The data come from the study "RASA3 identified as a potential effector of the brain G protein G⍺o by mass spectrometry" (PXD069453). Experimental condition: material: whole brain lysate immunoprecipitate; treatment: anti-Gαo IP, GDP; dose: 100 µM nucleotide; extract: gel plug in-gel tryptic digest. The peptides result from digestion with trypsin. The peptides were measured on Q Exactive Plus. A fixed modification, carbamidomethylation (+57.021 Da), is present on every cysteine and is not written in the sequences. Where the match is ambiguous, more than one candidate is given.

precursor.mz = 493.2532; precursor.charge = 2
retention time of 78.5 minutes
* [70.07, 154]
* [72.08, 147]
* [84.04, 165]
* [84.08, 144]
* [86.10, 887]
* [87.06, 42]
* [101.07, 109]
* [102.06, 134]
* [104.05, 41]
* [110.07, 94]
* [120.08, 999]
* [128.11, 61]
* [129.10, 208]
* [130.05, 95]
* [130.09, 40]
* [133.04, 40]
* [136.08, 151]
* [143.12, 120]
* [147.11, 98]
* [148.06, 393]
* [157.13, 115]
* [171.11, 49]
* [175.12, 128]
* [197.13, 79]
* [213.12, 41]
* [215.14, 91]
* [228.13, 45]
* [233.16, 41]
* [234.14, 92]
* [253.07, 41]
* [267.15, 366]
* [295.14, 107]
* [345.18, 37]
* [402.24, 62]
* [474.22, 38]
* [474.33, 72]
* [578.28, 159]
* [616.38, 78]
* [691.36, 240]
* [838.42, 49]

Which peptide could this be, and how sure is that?
- FFLSQESK 0.99

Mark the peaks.
147.11 (y(1)), 234.14 (y(2)), 578.28 (y(5)), 691.36 (y(6)), 838.42 (y(7)), 295.14 (b(2)), 129.10 (y(1)-H2O), 130.09 (y(1)-NH3), 345.18 (y(3)-H2O), 474.22 (y(4)-NH3), 267.15 (a(2)), 84.04 (imm. E-H2O), 84.08 (imm. K-NH3), 86.10 (imm. L/I), 101.07 (imm. Q), 102.06 (imm. E), 120.08 (imm. F)

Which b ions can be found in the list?
b2.